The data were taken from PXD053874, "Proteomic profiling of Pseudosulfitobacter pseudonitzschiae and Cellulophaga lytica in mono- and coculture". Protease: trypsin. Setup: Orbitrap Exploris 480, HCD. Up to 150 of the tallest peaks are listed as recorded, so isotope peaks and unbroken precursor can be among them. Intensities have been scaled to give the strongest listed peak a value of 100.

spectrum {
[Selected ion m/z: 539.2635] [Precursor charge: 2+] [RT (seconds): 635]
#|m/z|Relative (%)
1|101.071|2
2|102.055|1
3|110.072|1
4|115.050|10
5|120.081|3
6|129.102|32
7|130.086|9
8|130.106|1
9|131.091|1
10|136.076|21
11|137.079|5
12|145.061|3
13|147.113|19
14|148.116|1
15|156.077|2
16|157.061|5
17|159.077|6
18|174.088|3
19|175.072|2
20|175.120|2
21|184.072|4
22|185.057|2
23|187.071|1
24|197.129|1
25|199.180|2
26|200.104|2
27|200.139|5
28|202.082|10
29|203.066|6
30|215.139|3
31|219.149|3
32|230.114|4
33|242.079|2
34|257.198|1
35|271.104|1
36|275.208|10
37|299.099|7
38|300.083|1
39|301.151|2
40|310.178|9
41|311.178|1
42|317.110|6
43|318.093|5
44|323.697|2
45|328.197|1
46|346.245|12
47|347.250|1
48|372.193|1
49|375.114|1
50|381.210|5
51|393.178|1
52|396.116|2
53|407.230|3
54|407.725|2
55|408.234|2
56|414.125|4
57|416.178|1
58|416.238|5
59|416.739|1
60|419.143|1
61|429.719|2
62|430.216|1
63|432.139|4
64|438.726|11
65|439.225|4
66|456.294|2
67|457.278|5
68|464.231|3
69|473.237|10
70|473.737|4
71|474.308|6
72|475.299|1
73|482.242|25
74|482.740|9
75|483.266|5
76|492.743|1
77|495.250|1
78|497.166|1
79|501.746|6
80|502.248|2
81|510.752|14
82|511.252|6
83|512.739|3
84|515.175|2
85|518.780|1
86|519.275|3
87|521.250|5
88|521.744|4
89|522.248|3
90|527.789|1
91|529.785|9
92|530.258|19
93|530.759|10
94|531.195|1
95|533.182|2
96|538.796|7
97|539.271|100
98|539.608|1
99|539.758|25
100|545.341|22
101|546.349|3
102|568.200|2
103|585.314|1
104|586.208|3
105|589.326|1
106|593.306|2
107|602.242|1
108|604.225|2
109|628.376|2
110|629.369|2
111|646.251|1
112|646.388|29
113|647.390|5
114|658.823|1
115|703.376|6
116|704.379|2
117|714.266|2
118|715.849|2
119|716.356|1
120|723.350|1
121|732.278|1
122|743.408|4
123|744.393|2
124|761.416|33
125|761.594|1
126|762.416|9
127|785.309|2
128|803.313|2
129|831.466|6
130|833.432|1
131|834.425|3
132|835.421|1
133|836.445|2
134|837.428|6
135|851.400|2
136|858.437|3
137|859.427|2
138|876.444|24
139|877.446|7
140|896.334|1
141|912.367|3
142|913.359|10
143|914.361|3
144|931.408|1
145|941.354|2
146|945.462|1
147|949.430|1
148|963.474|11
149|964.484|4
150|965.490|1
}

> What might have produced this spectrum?
GGSDDTAQAKK
Posterior probability: 0.99

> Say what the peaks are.
- 761.416: y7
- 129.102: y1-H2O
- 646.388: y6
- 482.242: y9++
- 876.444: y8
- 545.341: y5
- 147.113: y1
- 530.258: precursor-H2O++
- 510.752: y10++
- 346.245: y3
- 438.726: y8++
- 963.474: y9
- 530.759: precursor-H2O++ iso1
- 115.050: b2
- 473.237: y9-H2O++
- 202.082: b3
- 275.208: y2
- 482.740: y9++ iso1
- 130.086: y1-NH3
- 762.416: y7 iso1
- 877.446: y8 iso1
- 299.099: b4-H2O
- 474.308: y4
- 511.252: y10++ iso1
- 203.066: internal SD
- 317.110: b4
- 501.746: y10-H2O++
- 318.093: internal SDD
- 457.278: y4-NH3
- 200.139: internal AK
- 381.210: y7++
- 647.390: y6 iso1
- 414.125: b5-H2O
- 432.139: b5
- 184.072: b3-H2O
- 964.484: y9 iso1
- 473.737: y9-H2O++ iso1
- 743.408: y7-H2O
- 439.225: y8++ iso1
- 174.088: a3
- 546.349: y5 iso1
- 586.208: b7-H2O
- 145.061: internal GS
- 858.437: y8-H2O
- 604.225: b7
- 456.294: y4-H2O
- 515.175: b6-H2O
- 744.393: y7-NH3
- 785.309: b9-H2O
- 175.072: internal SD-CO
- 502.248: y10-H2O++ iso1
- 301.151: internal TAQ
- 803.313: b9
- 429.719: y8-H2O++
- 533.182: b6
- 185.057: internal SD-H2O
- 714.266: b8-H2O
- 628.376: y6-H2O
- 101.071: Q immonium
- 323.697: y6++
- 200.104: internal AQ
- 419.143: internal SDDT
- 931.408: b10
- 148.116: y1 iso1
- 732.278: b8
- 130.106: y1-H2O iso1
- 945.462: y9-H2O
- 375.114: internal GSDD
- 965.490: y9 iso2
- 416.178: internal DTAQ
- 328.197: internal QAK
- 257.198: y2-H2O
- 347.250: y3 iso1
- 131.091: y1-NH3 iso1
- 300.083: internal SDD-H2O

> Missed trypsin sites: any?
1, after K10.

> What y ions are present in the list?
y1, y2, y3, y4, y5, y6, y7, y8, y9 and y10.

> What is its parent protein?
Succinate--CoA ligase [ADP-forming] subunit alpha (sucD, F0RCP9, Cellulophaga lytica), residues 254 to 264.

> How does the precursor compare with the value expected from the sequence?
Error in ppm: +2.4 (calculated m/z 539.2622).